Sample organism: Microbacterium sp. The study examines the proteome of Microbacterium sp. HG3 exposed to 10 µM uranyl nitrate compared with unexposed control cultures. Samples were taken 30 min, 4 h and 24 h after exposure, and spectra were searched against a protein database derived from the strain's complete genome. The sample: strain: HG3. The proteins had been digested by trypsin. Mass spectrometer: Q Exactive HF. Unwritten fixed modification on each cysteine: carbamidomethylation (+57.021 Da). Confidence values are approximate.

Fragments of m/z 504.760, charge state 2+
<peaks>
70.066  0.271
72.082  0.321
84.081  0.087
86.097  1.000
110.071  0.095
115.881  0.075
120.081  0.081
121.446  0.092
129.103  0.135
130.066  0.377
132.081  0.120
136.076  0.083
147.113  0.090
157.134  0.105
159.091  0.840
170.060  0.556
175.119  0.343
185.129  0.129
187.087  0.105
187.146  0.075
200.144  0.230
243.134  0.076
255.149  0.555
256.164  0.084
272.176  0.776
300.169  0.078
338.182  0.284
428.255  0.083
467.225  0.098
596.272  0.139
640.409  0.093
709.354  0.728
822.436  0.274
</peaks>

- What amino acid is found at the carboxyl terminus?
  R, arginine.

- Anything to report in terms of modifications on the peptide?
  No, none to report.

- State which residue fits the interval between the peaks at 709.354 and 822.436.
  The interval measures 113.082 and matches leucine or isoleucine (L/I), residue mass 113.084.

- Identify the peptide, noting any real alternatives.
    WLLEEYR, 99%

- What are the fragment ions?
  86.097: imm(L/I); 159.091: imm(W); 272.176: a2; 709.354: y5; 175.119: y1; 338.182: y2; 822.436: y6; 596.272: y4; 467.225: y3; 136.076: imm(Y); 300.169: b2; 243.134: LE internal